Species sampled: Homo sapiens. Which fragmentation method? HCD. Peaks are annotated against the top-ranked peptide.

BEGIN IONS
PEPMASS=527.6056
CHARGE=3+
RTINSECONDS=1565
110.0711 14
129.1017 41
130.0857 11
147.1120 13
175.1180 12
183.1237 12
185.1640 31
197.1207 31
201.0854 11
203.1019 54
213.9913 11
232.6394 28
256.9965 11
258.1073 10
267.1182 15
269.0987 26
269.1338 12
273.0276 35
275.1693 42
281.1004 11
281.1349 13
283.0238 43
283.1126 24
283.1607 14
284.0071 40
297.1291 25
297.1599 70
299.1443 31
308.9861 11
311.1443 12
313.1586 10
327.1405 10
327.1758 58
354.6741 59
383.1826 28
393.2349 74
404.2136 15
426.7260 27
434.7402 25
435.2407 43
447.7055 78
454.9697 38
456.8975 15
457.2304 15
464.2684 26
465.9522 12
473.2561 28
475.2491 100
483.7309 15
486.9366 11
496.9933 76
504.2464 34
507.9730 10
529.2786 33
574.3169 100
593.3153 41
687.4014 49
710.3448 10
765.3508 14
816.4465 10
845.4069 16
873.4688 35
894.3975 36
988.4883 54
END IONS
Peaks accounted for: y1 +K (147.1120), y3 +GA (275.1693), y4 +E (404.2136), y5 +A (475.2491), y6 +V (574.3169), y7 +L (687.4014), y8 +E (816.4465), y9 +G (873.4688), y10 +N[Deamidated] (988.4883), b3 +RVH (393.2349), b3^2+ (197.1207), b4 +A (464.2684), b4^2+ (232.6394), b5 +E (593.3153), b5^2+ (297.1599), b6^2+ +N[Deamidated] (354.6741), b7 +G (765.3508), b7^2+ (383.1826), b8 +E (894.3975), b8^2+ (447.7055), b9^2+ +L (504.2464), y1-H2O (129.1017), y1-NH3 (130.0857), internal-AE (201.0854), internal-AEG (258.1073), imm(H) (110.0711)
Shortlist:
- RVHAEN[Deamidated]GELVAEGAK	0.99
Chemical formula: C66H109N21O24
Calculated mass: 1579.7954 Da
Precursor mass error: -0.3 ppm
Intensity explained: 53%
Backbone bonds with an ion: 11 of 14
Residues the ladder does not order: R1-H3, G13-A14